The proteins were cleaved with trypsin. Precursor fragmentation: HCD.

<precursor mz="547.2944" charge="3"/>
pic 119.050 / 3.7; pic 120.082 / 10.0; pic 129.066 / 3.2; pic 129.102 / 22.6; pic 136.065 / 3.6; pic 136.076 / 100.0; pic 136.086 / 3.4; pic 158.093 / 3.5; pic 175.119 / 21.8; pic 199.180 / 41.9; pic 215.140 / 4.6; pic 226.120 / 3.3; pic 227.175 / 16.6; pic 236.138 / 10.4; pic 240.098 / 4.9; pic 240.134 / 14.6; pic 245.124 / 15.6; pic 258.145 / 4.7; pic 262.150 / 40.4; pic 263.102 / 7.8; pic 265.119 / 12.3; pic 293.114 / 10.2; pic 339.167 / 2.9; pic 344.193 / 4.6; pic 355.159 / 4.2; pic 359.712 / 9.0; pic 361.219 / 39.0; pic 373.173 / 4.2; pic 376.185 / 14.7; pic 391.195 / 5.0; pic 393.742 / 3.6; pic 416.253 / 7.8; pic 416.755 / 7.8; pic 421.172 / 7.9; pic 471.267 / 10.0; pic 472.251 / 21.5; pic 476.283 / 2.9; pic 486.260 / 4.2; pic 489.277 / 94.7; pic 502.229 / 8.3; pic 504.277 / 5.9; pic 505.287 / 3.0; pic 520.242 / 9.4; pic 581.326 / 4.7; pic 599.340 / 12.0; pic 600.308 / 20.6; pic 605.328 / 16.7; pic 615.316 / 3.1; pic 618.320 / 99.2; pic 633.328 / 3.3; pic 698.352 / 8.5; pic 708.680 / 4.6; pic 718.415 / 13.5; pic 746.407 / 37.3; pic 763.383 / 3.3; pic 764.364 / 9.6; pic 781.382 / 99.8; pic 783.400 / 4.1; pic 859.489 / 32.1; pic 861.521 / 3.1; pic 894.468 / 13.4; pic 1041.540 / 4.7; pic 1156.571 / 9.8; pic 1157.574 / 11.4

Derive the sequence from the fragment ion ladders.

For the precursor at m/z 547.2944 in charge state 3+, the neutral mass is 1638.861 Da.

For the y series, read from the C-terminus and start from water plus a proton (19.018):
y1 175.119: +156.101 = R
y2 262.150: +87.031 = S
y3 361.219: +99.069 = V
y4 489.277: +128.058 = Q
y5 618.320: +129.043 = E
y6 781.382: +163.062 = Y
y7 894.468: +113.086 = L/I
y8 1041.540: +147.072 = F
y9 1156.571: +115.031 = D
From the last y ion up to MH+: 483.30 = residues not identified by this step

b ladder, starting at 1.007 for a proton, read from the N-terminus:
b2 227.175: +226.168 = maybe L/I + L/I
b? 599.340: +372.165 = maybe W + W
b? 746.407: +147.067 = F
b? 859.489: +113.082 = L/I

Between the cleavages of b 227.175 and y 1156.571, by the precursor mass: 257.13 = a mass that would fit A + W, or E + K, or R + T

Result: {226.168}{257.13}DFLYEQVSR, incomplete where a mass is shown. L = Leu or Ile.

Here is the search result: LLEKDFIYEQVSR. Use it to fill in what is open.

- LL: calculated 226.168, observed 226.168
- EK: calculated 257.138, observed 257.13
Its calculated mass is 1638.862 Da, and the precursor gives 1638.861.

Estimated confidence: 0.99
Interpreted peaks: 136.076 (immonium Y); 781.382 (y6); 618.320 (y5); 489.277 (y4); 199.180 (a2); 262.150 (y2); 361.219 (y3); 746.407 (b6); 859.489 (b7); 175.119 (y1); 472.251 (y4-NH3); 600.308 (y5-H2O); 227.175 (b2); 245.124 (y2-NH3); 376.185 (internal DFI); 240.134 (internal EK-H2O); 718.415 (a6); 894.468 (y7); 265.119 (internal YE-CO); 599.340 (b5); 1157.574 (y9 M+1); 236.138 (y4-H2O++); 293.114 (internal YE); 120.082 (immonium F); 471.267 (y4-H2O); 1156.571 (y9); 520.242 (internal EKDF); 698.352 (y11-H2O++); 421.172 (internal YEQ); 263.102 (internal DF); 504.277 (internal KDFI); 391.195 (y6++); 581.326 (b5-H2O); 1041.540 (y8); 258.145 (internal EK); 344.193 (y3-NH3); 355.159 (internal EKD-H2O); 373.173 (internal EKD); 158.093 (y1-NH3)